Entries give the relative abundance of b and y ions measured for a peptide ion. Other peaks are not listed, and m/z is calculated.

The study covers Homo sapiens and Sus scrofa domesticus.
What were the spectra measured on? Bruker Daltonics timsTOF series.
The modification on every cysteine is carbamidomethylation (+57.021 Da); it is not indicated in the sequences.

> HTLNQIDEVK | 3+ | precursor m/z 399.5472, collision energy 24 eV
239.114 53 b2
246.181 82 y2
352.198 80 b3
375.224 56 y3
466.241 47 b4
490.251 100 y4
594.299 34 b5
603.335 42 y5
731.393 40 y6

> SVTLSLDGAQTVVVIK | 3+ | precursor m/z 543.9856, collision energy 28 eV
260.197 54 y2
359.265 64 y3
458.334 72 y4
488.271 47 b5
557.402 100 y5
601.356 27 b6
615.359 10 y12^2
658.450 76 y6
773.404 99 b8
786.508 50 y7
857.545 74 y8
914.567 78 y9
1029.594 40 y10
1073.547 59 b11

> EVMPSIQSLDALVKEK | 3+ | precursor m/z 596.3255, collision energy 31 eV
276.155 76 y2
404.250 84 y3
503.319 50 y4
544.244 43 b5
616.403 98 y5
622.366 74 y11^2
665.882 100 y12^2
687.440 64 y6
714.409 100 y13^2
779.929 84 y14^2
802.467 66 y7
915.551 51 y8
1002.583 39 y9
1130.642 31 y10

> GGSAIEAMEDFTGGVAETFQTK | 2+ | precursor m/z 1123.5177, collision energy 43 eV
248.160 67 y2
386.203 46 b5
515.246 44 b6
523.287 84 y4
624.335 34 y5
717.324 55 b8
753.378 57 y6
824.415 100 y7
846.366 60 b9
923.483 60 y8
961.393 68 b10
1037.526 60 y10
1138.574 89 y11
1209.509 42 b12
1422.621 26 b15
1529.712 55 y14

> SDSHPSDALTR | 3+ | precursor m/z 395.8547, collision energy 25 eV
276.167 51 y2
380.203 100 y7^2
389.251 60 y3
399.157 49 b8^2
427.157 49 b4
448.733 53 y8^2
460.288 66 y4
492.249 65 y9^2
524.210 39 b5
549.762 64 y10^2
575.315 71 y5
662.347 61 y6
726.269 69 b7
759.400 75 y7
797.306 39 b8
896.458 16 y8

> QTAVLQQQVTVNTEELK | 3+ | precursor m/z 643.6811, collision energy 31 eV
389.239 51 y3
400.219 34 b4
467.248 62 y8^2
513.303 82 b5
580.812 91 y10^2
619.330 64 y5
641.362 94 b6
733.373 100 y6
769.420 62 b7
832.441 44 y7
897.479 38 b8
933.489 82 y8
1032.557 55 y9
1160.616 45 y10

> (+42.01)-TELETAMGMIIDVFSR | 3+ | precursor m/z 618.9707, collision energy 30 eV
273.108 36 b2
368.703 53 y6^2
386.192 44 b3
409.219 56 y3
508.288 40 y4
515.235 46 b4
616.282 43 b5
623.315 100 y5
670.839 46 y12^2
687.320 6 b6
735.360 37 y13^2
736.399 73 y6
849.483 37 y7
875.382 24 b8
980.523 31 y8
1037.545 62 y9
1168.585 40 y10

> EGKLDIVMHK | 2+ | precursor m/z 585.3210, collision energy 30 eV
284.172 52 y2
315.166 79 b3
415.212 65 y3
428.250 100 b4
514.281 91 y4
543.277 94 b5
627.365 32 y5
656.361 68 b6
742.392 55 y6
755.430 54 b7
855.476 60 y7
886.470 29 b8
1023.529 11 b9

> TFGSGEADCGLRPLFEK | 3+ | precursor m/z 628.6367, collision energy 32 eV
276.155 100 y2
306.145 60 b3
423.224 55 y3
536.308 17 y4
560.303 71 y9^2
617.816 19 y10^2
633.361 63 y5
653.335 70 y11^2
717.856 67 y12^2
746.367 95 y13^2
789.462 45 y6
789.883 51 y14^2
818.393 82 y15^2
891.928 40 y16^2
902.546 45 y7
959.567 26 y8
1434.705 39 y12
1635.780 8 y15

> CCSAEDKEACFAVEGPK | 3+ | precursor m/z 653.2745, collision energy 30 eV
374.205 59 y7^2
430.230 53 y4
529.298 35 y5
600.335 72 y6
618.308 100 y11^2
675.822 67 y12^2
747.404 36 y7
907.434 38 y8
978.471 17 y9
1107.514 29 y10